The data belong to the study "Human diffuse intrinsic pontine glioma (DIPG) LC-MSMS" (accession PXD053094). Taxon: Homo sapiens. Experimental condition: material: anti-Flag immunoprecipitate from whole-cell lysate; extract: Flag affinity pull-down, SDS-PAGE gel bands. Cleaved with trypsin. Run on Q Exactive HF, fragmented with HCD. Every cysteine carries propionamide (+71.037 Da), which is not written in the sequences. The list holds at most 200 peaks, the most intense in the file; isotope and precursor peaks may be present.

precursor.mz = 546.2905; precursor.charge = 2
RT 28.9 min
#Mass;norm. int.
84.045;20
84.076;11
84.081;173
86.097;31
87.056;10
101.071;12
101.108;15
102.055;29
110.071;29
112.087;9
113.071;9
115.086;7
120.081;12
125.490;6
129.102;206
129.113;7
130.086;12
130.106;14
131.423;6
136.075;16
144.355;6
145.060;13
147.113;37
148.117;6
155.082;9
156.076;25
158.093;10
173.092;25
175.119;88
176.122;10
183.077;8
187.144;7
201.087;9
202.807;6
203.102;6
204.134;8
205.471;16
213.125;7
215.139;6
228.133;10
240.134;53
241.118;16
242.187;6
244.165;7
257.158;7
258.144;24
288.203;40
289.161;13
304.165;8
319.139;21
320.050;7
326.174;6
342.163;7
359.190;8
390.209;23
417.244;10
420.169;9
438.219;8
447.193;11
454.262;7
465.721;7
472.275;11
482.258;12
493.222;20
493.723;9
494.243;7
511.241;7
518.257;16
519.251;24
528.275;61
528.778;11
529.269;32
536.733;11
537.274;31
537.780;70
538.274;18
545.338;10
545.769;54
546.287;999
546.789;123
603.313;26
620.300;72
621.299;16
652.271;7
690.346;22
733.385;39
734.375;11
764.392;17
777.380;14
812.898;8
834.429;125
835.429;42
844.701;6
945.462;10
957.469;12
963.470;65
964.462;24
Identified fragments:
84.05: imm E-H2O
84.08: imm K-NH3
86.10: imm L/I
101.11: a1+
102.06: imm E
112.09: imm R-NH3
129.11: imm R
158.09: y1-NH3+
175.12: y1+
176.12: y1+ 13C
240.13: b2-H2O+
241.12: b2-NH3+
258.14: b2+
342.16: b3-NH3+
359.19: b3+
390.21: y4+
454.26: b4-H2O+
472.28: b4+
519.25: y5+
537.27: precursor-H2O++
537.78: precursor-NH3++
546.29: precursor++
546.79: precursor++ 13C
620.30: y6+
621.30: y6+ 13C
733.39: y7+
834.43: y8+
835.43: y8+ 13C
945.46: y9-H2O+
963.47: y9+
Possible sequences:
1. KETITESAGR: 0.99
Elemental formula: C44H78N14O18 | Calculated mass: 1090.5619 Da | Precursor error: +4.2 ppm | Bond coverage: 7 of 9 | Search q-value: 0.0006